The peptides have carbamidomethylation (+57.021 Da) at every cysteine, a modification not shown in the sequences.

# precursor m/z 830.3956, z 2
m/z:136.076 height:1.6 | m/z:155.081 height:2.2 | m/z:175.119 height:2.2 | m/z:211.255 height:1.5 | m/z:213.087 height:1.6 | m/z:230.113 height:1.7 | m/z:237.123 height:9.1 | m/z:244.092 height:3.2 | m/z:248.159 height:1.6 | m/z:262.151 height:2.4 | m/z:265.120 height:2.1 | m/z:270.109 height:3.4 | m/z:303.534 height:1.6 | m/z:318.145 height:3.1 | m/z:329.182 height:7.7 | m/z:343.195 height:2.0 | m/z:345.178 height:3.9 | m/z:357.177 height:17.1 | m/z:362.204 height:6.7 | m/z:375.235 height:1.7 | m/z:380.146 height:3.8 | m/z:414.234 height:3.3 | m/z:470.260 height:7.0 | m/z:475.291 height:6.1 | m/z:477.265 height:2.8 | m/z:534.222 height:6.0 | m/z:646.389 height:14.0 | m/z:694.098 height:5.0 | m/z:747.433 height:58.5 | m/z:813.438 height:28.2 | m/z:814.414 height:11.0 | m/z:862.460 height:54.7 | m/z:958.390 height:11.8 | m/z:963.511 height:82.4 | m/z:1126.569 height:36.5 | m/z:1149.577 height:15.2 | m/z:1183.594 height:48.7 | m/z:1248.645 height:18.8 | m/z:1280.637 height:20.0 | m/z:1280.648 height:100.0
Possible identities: {"TYDPGYTN[+0.9840]TTAVISR": "99%"}
Formula: C72H110N18O27
Calculated mass: 1658.7788 Da
Precursor error: -1.3 ppm
Share of listed intensity explained: 71%
Bond coverage: 11 of 14
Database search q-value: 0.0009
Organism: Chlamydomonas reinhardtii
Neutral mass: 1658.777 Da
Residues the ladder does not order: T1-Y2, T10-V12
Assigned peaks:
y12 1280.648
y9 963.511
y7 747.433
y8 862.460
y11 1183.594
y10 1126.569
y6 646.389
a2 237.123
b5 534.222
b3 380.146
internal-DPG 270.109
internal-PGY 318.145
y2 262.151
internal-PG 155.081
y1 175.119
b2 265.120
y3 375.235
internal-DP 213.087
Y immonium 136.076

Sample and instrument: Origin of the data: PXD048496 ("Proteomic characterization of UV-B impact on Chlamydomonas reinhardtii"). The sample analysed here came from Chlamydomonas reinhardtii. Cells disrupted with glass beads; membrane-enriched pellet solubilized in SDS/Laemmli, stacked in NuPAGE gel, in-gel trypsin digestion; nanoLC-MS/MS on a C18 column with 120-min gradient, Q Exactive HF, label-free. Experimental condition: material: cells, membrane-enriched pellet; treatment: UV-B; time: 16 h; medium: High Salt Medium. The protease used was trypsin. Mass spectrometer: Q Exactive HF.